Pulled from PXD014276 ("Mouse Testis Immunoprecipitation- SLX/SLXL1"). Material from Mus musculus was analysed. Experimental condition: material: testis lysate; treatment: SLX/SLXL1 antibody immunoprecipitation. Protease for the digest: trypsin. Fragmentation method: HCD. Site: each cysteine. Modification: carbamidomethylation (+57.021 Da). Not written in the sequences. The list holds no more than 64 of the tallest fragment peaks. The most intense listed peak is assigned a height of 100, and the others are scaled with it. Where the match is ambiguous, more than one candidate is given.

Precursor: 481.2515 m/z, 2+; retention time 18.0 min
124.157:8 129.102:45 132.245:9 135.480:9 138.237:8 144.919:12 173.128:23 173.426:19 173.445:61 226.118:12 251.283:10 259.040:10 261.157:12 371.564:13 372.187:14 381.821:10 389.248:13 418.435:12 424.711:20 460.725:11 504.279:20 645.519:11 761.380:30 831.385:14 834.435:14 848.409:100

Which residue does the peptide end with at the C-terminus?
Residue: lysine (K).

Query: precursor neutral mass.
A neutral mass of 960.488 Da follows from (m/z − 1.00728) × 2.

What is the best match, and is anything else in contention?
ISEQDKNK
Certainty: firm
Runners-up: none

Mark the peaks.
129.102 -> y_1-H2O; 173.128 -> a_2; 261.157 -> y_2; 372.187 -> y_6-H2O²⁺; 389.248 -> y_3; 424.711 -> y_7²⁺; 504.279 -> y_4; 761.380 -> y_6; 831.385 -> y_7-NH3; 848.409 -> y_7